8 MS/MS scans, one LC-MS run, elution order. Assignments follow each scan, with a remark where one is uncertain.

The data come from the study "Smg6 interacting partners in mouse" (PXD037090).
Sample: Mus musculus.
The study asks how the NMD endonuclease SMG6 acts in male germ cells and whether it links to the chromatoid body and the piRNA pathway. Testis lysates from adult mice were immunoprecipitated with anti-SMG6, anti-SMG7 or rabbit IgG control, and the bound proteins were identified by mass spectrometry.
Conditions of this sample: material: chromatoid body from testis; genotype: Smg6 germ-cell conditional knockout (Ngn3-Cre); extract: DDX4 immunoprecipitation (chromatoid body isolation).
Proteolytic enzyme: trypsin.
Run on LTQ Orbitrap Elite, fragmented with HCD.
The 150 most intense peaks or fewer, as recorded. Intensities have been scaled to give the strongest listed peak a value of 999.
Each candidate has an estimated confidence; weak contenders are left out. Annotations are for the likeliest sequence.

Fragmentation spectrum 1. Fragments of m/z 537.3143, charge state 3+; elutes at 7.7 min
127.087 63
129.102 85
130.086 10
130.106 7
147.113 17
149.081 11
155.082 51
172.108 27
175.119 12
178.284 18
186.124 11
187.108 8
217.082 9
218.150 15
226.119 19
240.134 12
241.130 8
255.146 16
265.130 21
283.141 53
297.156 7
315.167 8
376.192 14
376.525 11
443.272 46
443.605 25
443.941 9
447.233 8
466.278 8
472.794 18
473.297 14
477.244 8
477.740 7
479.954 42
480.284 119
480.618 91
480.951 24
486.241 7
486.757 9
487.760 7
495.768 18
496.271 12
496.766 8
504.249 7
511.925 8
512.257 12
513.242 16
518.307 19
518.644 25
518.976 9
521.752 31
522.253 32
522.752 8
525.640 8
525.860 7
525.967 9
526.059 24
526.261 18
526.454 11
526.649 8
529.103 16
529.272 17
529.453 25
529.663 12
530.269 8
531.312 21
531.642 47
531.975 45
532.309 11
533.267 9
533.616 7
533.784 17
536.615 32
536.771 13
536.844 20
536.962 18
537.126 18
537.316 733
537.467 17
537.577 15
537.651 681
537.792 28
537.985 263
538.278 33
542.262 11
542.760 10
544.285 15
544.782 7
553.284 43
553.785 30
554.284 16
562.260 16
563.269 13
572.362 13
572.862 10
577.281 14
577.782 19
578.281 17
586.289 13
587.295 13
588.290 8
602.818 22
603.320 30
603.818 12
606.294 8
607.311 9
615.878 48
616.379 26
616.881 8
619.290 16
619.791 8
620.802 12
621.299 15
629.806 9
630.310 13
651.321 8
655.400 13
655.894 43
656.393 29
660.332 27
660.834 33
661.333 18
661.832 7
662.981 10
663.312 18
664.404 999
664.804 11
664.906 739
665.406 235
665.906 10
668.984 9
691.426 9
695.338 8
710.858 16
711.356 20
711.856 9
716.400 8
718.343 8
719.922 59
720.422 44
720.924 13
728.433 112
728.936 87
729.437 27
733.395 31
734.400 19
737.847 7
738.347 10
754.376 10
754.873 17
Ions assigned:
y(1) +R	175.12
y(4) +PPP	466.28
y(6) +PK	691.43
y(8)++ +PR	472.79
y(10)++ +AK	572.36
y(11)++ +S	615.88
y(12)++ +P	664.40
y(12)+++	443.27
y(13)++ +Q	728.43
y(14)+++ +P	518.31
b(2) +GP	155.08
b(3) +Q	283.14
y(12)-H2O++	655.40
y(12)-NH3++	655.89
y(13)-NH3++	719.92
b(3)-H2O	265.13
a(2)	127.09
a(3)	255.15
precursor-H2O+++	531.31
precursor-NH3+++	531.64
precursor+++	537.32
internal-PQ	226.12
y(12)+++ isotope	443.61
y(12)+++ 2nd isotope	443.94
y(8)++ isotope	473.30
y(14)+++ isotope	518.64
y(14)+++ 2nd isotope	518.98
precursor-NH3+++ isotope	531.98
precursor-NH3+++ 2nd isotope	532.31
precursor+++ isotope	537.65
precursor+++ 2nd isotope	537.99
y(10)++ isotope	572.86
y(11)++ isotope	616.38
y(11)++ 2nd isotope	616.88
y(12)-NH3++ isotope	656.39
y(12)++ isotope	664.91
y(12)++ 2nd isotope	665.41
y(12)++ 3rd isotope	665.91
y(13)-NH3++ isotope	720.42
y(13)-NH3++ 2nd isotope	720.92
y(13)++ isotope	728.94
y(13)++ 2nd isotope	729.44
Top hit: GPQPSAKPRPKPPPR
Conf.: 0.90
Formula: C72H120N24O18 | Backbone bonds with an ion: 9 of 14 | Precursor neutral mass: 1608.921 Da

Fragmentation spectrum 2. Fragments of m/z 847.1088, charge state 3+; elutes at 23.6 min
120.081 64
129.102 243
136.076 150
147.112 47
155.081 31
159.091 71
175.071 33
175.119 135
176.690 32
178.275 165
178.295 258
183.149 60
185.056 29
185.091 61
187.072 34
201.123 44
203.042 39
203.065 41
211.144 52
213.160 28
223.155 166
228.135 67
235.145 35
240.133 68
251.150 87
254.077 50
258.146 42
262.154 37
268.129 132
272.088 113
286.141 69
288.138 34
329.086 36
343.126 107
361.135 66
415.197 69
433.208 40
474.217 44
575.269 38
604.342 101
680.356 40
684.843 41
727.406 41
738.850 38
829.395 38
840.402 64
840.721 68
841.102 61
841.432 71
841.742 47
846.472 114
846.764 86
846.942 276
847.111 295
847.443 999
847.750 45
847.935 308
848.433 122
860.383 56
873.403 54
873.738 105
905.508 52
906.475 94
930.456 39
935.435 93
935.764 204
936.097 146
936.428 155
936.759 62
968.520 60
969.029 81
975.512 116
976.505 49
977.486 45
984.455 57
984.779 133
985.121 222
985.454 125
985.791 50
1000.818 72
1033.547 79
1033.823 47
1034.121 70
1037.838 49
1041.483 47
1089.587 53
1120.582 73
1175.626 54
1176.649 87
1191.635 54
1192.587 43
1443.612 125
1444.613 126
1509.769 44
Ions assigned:
y(1) +R	175.12
y(2) +S	262.15
y(5) +TLQ	604.34
y(8) +ENK	975.51
y(10) +SL	1175.63
y(17)++	968.52
y(19)++ +LE	1089.59
b(2) +DS	203.07
b(4) +SA	361.14
b(5) +L	474.22
b(8) +EKE	860.38
b(2)-H2O	185.06
b(3)-H2O	272.09
b(4)-H2O	343.13
a(2)	175.07
precursor-NH3+++	841.10
precursor+++	846.76
internal-GIG	228.14
Y immonium	136.08
precursor-NH3+++ isotope	841.43
y(17)++ isotope	969.03
Top hit: DSSALEKEGIGYLSLENKTLQSR with an M+1 precursor
Conf.: 0.90
Formula: C108H180N30O40 | Backbone bonds with an ion: 10 of 22 | Precursor neutral mass: 2538.305 Da (M+1 peak)

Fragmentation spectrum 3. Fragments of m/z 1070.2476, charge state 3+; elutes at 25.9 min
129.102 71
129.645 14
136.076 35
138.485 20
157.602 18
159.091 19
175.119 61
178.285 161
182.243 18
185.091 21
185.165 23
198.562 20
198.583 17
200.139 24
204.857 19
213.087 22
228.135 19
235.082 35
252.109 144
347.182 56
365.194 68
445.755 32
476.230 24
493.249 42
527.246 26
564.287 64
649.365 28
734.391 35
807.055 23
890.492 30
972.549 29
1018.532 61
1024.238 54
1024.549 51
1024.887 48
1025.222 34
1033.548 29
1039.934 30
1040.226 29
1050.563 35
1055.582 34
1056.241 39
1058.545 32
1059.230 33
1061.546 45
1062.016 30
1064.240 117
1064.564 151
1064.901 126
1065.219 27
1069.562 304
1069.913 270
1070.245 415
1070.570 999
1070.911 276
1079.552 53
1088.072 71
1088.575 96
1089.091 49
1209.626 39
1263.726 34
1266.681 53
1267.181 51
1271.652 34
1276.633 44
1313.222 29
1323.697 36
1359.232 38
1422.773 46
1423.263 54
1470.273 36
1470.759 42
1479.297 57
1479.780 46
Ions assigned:
y(1) +R	175.12
y(6)	734.39
y(7) +R	890.49
y(7)++	445.76
y(18)++	1088.07
y(20)++ +KD	1209.63
b(2) +HN	252.11
b(3) +I	365.19
b(4) +Q	493.25
b(5) +A	564.29
y(18)-NH3++	1079.55
y(25)-NH3++	1470.27
b(2)-NH3	235.08
b(3)-H2O	347.18
b(4)-NH3	476.23
precursor-NH3+++	1064.24
precursor+++	1069.91
precursor+++ isotope	1070.25
precursor+++ 2nd isotope	1070.57
precursor+++ 3rd isotope	1070.91
y(18)++ isotope	1088.58
Top hit: HNIQALLKDSIVQLC(+57.02)TTRPERPMAFLR with an M+1 precursor
Conf.: 0.90
Formula: C140H235N43O39S2 | Backbone bonds with an ion: 9 of 26 | Precursor neutral mass: 3207.721 Da (M+1 peak)

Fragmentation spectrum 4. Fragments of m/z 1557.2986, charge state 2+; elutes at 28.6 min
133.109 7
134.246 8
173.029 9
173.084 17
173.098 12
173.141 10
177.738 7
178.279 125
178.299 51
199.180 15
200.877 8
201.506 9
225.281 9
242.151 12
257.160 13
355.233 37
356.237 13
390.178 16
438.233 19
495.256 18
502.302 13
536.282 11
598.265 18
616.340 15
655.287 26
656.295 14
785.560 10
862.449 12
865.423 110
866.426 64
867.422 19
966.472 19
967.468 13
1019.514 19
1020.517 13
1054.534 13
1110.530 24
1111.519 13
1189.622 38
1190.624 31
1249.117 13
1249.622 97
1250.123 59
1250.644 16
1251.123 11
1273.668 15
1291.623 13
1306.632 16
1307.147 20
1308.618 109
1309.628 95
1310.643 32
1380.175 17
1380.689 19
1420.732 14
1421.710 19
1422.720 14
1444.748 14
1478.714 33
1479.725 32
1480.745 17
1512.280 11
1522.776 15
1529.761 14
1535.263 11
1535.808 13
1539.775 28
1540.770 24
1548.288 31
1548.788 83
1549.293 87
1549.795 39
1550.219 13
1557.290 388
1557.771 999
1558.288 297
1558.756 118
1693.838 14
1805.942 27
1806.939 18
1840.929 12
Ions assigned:
y(3) +YQK	438.23
y(4) +C(+57.02)	598.27
y(5) +G	655.29
y(7) +PL	865.42
y(8) +T	966.47
y(10) +GS	1110.53
y(12) +PT	1308.62
y(13) +L	1421.71
y(14) +G	1478.71
y(23)++	1249.12
b(3) +IIQ	355.23
b(4) +F	502.30
b(5) +N	616.34
b(11)	1273.67
b(12) +F	1420.73
y(2)-H2O	257.16
y(12)-NH3	1291.62
a(2)	199.18
precursor-NH3++	1548.29
internal-QFN	390.18
internal-PGPDK	495.26
b(3) isotope	356.24
y(5) isotope	656.30
y(7) isotope	866.43
y(7) 2nd isotope	867.42
y(8) isotope	967.47
y(23)++ isotope	1249.62
y(23)++ 2nd isotope	1250.12
y(12) isotope	1309.63
y(13) isotope	1422.72
y(14) isotope	1479.73
precursor-NH3++ isotope	1548.79
precursor-NH3++ 2nd isotope	1549.29
precursor-NH3++ 3rd isotope	1549.80
Top hit: IIQFNPGPDKYFTLGLPTGSTPLGC(+57.02)YQK with an M+1 precursor
Conf.: 0.98
Formula: C144H218N34O41S | Backbone bonds with an ion: 14 of 27 | Precursor neutral mass: 3112.583 Da (M+1 peak)

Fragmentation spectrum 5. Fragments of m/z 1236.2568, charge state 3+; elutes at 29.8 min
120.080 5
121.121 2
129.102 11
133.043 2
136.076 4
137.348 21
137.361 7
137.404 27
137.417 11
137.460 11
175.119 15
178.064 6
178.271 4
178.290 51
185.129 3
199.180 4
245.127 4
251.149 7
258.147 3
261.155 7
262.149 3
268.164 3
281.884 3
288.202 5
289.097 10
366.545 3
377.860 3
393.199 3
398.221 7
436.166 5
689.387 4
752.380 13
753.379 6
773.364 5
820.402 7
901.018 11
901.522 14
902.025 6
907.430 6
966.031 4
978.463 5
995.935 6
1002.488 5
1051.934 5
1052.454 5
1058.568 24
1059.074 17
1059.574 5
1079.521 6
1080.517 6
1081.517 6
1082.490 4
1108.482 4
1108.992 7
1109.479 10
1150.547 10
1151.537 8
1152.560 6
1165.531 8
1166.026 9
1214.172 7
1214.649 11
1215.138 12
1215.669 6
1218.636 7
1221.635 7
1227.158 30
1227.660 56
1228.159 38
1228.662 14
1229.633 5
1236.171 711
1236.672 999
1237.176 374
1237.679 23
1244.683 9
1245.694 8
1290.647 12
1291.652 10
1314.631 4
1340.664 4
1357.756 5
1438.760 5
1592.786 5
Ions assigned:
y(2) +NK	261.16
y(8)	820.40
y(9) +S	907.43
y(10) +A	978.46
y(11) +T	1079.52
y(12) +A	1150.55
b(2) +C(+57.02)Q	289.10
b(3) +F	436.17
b(18)++	1052.45
b(19)++ +L	1108.99
b(20)++ +L	1165.53
y(1)-H2O	129.10
a(1)	133.04
F immonium	120.08
Y immonium	136.08
y(11) isotope	1080.52
y(11) 2nd isotope	1081.52
b(20)++ isotope	1166.03
Top hit: C(+57.02)QFSLAQ(+0.98)EC(+57.02)LHHAQDYGGLLLLATASGNASMVNK with an M+1 precursor
Conf.: 0.35
Lower-ranked matches: C(+57.02)QFSLAQEC(+57.02)LHHAQ(+0.98)DYGGLLLLATASGNASMVNK with an M+1 precursor 0.30; C(+57.02)QFSLAQEC(+57.02)LHHAQDYGGLLLLATASGNASMVNK with an M+2 precursor 0.20
A deamidated peptide is hard to tell from a heavier isotope of the unmodified one.
Precursor neutral mass: 3705.749 Da (M+1 peak)

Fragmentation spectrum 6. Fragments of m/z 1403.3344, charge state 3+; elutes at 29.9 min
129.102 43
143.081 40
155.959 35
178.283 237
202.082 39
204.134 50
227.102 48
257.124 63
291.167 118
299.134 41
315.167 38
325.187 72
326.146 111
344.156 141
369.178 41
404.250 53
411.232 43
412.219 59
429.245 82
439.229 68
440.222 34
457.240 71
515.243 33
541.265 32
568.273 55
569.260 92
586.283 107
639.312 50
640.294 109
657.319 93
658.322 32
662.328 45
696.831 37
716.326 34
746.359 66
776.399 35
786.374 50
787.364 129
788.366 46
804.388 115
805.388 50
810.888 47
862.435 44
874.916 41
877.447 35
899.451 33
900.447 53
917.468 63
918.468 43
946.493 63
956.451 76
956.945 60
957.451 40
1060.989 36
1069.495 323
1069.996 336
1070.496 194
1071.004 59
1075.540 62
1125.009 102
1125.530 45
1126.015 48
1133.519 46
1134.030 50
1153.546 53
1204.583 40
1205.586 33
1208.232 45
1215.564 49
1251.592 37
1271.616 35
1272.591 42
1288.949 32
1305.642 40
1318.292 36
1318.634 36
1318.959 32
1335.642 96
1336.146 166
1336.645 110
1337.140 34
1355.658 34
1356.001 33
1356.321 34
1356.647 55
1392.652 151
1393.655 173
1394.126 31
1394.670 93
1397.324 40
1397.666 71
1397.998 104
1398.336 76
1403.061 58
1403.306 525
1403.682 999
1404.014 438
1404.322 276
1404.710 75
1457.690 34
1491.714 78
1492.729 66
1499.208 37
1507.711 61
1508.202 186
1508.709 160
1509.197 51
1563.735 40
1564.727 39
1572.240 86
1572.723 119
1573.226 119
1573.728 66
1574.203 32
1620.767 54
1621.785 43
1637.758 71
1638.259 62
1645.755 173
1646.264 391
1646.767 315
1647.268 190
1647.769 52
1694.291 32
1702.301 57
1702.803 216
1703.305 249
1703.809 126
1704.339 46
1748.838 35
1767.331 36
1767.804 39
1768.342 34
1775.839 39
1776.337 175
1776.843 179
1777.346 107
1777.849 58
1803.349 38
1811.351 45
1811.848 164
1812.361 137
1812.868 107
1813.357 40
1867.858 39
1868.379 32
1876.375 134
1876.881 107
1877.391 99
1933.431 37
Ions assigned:
y(2) +GK	204.13
y(3) +S	291.17
y(4) +I	404.25
y(6) +EE	662.33
y(8) +QR	946.49
y(9) +E	1075.54
y(10) +E	1204.58
y(11) +T	1305.64
y(12) +S	1392.65
y(12)++	696.83
y(13) +V	1491.71
y(13)++	746.36
y(14) +E	1620.77
y(14)++	810.89
y(15) +Q	1748.84
y(15)++	874.92
y(16)++ +Y	956.45
y(18)++ +PE	1069.50
y(20)++ +YQ(+0.98)	1215.56
y(23)++ +DKL	1393.66
y(24)++ +Q	1457.69
y(25)++ +T	1508.20
y(27)++ +FE	1646.26
y(28)++ +I	1702.80
y(29)++ +F	1776.34
y(30)++ +A	1811.85
y(31)++ +E	1876.38
b(2) +AA	143.08
b(3) +N	257.12
b(4) +S	344.16
b(5) +L	457.24
b(6) +E	586.28
b(7) +A	657.32
b(8) +F	804.39
b(9) +I	917.47
y(1)-H2O	129.10
y(18)-NH3++	1060.99
y(19)-H2O++	1125.01
y(25)-H2O++	1499.21
y(26)-H2O++	1563.74
y(27)-NH3++	1637.76
y(28)-NH3++	1694.29
y(29)-H2O++	1767.33
y(29)-NH3++	1767.80
y(30)-NH3++	1803.35
y(31)-NH3++	1867.86
b(4)-H2O	326.15
b(5)-H2O	439.23
b(6)-H2O	568.27
b(6)-NH3	569.26
b(7)-H2O	639.31
b(7)-NH3	640.29
b(8)-H2O	786.37
b(8)-NH3	787.36
b(9)-H2O	899.45
b(9)-NH3	900.45
a(5)	429.25
precursor-H2O+++	1397.32
internal-NS	202.08
internal-Q(+0.98)P	227.10
internal-NSL	315.17
b(7) isotope	658.32
b(8)-NH3 isotope	788.37
b(8) isotope	805.39
b(9) isotope	918.47
y(16)++ isotope	956.95
y(16)++ 2nd isotope	957.45
y(18)++ isotope	1070.00
y(18)++ 2nd isotope	1070.50
y(18)++ 3rd isotope	1071.00
y(10) isotope	1205.59
precursor-H2O+++ isotope	1397.67
precursor-H2O+++ 2nd isotope	1398.00
precursor-H2O+++ 3rd isotope	1398.34
y(13) isotope	1492.73
y(25)++ isotope	1508.71
y(27)-NH3++ isotope	1638.26
y(27)++ isotope	1646.77
y(27)++ 2nd isotope	1647.27
y(27)++ 3rd isotope	1647.77
y(28)++ isotope	1703.31
y(28)++ 2nd isotope	1703.81
y(29)++ isotope	1776.84
y(29)++ 2nd isotope	1777.35
y(29)++ 3rd isotope	1777.85
y(30)++ isotope	1812.36
y(30)++ 2nd isotope	1812.87
y(30)++ 3rd isotope	1813.36
y(31)++ isotope	1876.88
y(31)++ 2nd isotope	1877.39
Top hit: AANSLEAFIFETQDKLYQ(+0.98)PEYQEVSTEEQREEISGK
Conf.: 0.45
Lower-ranked matches: AANSLEAFIFETQ(+0.98)DKLYQPEYQEVSTEEQREEISGK 0.45
Localization is not certain.
Precursor neutral mass: 4206.981 Da

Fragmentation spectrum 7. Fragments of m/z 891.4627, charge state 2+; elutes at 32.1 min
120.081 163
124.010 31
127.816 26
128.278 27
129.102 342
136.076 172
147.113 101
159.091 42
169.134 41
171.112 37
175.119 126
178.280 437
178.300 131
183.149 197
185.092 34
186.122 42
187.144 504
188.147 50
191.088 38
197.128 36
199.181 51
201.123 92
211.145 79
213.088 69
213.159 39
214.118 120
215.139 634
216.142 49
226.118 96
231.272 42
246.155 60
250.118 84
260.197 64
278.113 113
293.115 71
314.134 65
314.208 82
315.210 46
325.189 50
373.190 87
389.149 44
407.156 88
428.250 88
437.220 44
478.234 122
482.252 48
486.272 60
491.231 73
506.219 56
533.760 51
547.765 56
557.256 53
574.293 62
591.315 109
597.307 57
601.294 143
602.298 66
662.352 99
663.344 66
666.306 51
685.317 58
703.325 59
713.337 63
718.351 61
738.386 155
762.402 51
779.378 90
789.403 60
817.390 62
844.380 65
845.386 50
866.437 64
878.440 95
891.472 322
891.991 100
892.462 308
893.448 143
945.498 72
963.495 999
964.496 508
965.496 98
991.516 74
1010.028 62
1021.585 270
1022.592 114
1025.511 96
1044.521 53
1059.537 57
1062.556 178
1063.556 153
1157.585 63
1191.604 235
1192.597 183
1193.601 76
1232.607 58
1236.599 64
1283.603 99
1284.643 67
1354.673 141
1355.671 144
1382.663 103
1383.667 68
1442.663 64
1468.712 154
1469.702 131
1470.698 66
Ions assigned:
y(1) +K	147.11
y(2) +L	260.20
y(4) +DC	478.23
y(6) +FL	738.39
y(7) +Q	866.44
y(8) +P	963.50
y(8)++	482.25
y(9) +V	1062.56
y(11) +YE	1354.67
y(12) +N	1468.71
b(2) +TL	215.14
b(3) +V	314.21
b(4) +N	428.25
b(5) +Y	591.32
b(10)	1191.60
y(1)-H2O	129.10
b(2)-H2O	197.13
b(5)-NH3	574.29
b(6)-NH3	703.33
a(2)	187.14
internal-VN-CO	186.12
internal-LV	213.16
internal-VN	214.12
internal-PQ	226.12
internal-NY-CO	250.12
internal-NY	278.11
internal-YE	293.12
internal-VPQ	325.19
internal-PQF	373.19
internal-NYE	407.16
internal-PQFL	486.27
internal-PQFLD	601.29
F immonium	120.08
Y immonium	136.08
a(2) isotope	188.15
b(2) isotope	216.14
internal-PQFLD isotope	602.30
y(8) isotope	964.50
y(8) 2nd isotope	965.50
y(9) isotope	1063.56
b(10) isotope	1192.60
b(10) 2nd isotope	1193.60
y(11) isotope	1355.67
Top hit: TLVNYEVPQFLDCLK
Conf.: 0.99
Formula: C82H128N18O24S | Backbone bonds with an ion: 12 of 14 | Precursor neutral mass: 1780.911 Da

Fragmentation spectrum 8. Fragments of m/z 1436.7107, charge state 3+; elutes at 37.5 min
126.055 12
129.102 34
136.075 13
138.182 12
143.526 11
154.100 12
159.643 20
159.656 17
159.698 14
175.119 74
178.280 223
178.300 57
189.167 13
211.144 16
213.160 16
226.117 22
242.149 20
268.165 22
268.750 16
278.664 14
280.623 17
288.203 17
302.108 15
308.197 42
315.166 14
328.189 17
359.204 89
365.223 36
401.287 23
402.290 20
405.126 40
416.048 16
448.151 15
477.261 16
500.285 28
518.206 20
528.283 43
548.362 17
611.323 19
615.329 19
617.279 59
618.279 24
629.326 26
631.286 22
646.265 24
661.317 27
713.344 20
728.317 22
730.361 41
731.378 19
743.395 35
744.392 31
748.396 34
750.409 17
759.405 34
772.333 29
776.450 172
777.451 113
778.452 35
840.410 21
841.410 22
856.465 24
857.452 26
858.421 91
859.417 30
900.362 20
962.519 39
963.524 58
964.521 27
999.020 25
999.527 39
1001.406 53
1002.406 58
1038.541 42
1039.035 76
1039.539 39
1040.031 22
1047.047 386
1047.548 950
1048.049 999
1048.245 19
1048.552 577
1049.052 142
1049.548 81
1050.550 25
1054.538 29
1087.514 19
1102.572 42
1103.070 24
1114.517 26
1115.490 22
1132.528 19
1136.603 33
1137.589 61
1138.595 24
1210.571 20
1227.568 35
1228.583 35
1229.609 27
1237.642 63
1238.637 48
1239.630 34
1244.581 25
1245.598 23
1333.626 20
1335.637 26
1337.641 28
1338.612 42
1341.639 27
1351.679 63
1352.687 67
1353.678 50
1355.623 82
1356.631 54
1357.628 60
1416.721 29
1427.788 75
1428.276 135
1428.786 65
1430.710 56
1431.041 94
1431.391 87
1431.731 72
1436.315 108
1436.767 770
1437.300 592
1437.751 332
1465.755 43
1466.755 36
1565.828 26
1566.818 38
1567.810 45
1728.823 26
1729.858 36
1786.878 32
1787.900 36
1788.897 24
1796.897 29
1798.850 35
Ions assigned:
y(1) +R	175.12
y(2) +L	288.20
y(3) +L	401.29
y(4) +F	548.36
y(6) +PM	776.45
y(7) +W	962.52
y(9) +SS	1136.60
y(10) +T	1237.64
y(11) +N(+0.98)	1352.69
y(12) +L	1465.76
y(13) +T	1566.82
y(14) +Y	1729.86
y(15) +G	1786.88
y(17)++ +PL	999.02
y(18)++ +P	1047.55
b(2) +LV	213.16
b(3) +D	328.19
b(6) +SSD	617.28
b(7) +I	730.36
b(8) +Q	858.42
b(10) +PV	1054.54
y(11)-NH3	1335.64
y(18)-H2O++	1038.54
y(18)-NH3++	1039.04
y(19)-H2O++	1102.57
b(8)-H2O	840.41
b(8)-NH3	841.41
b(13)-NH3	1355.62
internal-PL	211.14
internal-IQ	242.15
internal-PLG	268.17
internal-PPL	308.20
internal-DSSD	405.13
internal-GTC(+57.02)E	448.15
internal-PPLGY	528.28
Y immonium	136.08
b(6) isotope	618.28
y(6) isotope	777.45
y(6) 2nd isotope	778.45
y(7) isotope	963.52
y(7) 2nd isotope	964.52
y(17)++ isotope	999.53
y(18)-NH3++ isotope	1039.54
y(18)++ isotope	1048.05
y(18)++ 2nd isotope	1048.55
y(18)++ 3rd isotope	1049.05
y(19)-H2O++ isotope	1103.07
y(10) isotope	1238.64
y(10) 2nd isotope	1239.63
b(13)-NH3 isotope	1356.63
b(13)-NH3 2nd isotope	1357.63
y(12) isotope	1466.76
y(13) isotope	1567.81
Top hit: LVDSSDIQPVGTC(+57.02)EQGGDLLQPPLGYTLN(+0.98)TSSWPMFLLR with an M+2 precursor
Conf.: 0.90
Formula: C191H297N47O62S2 | Backbone bonds with an ion: 21 of 38 | Precursor neutral mass: 4307.110 Da (M+2 peak)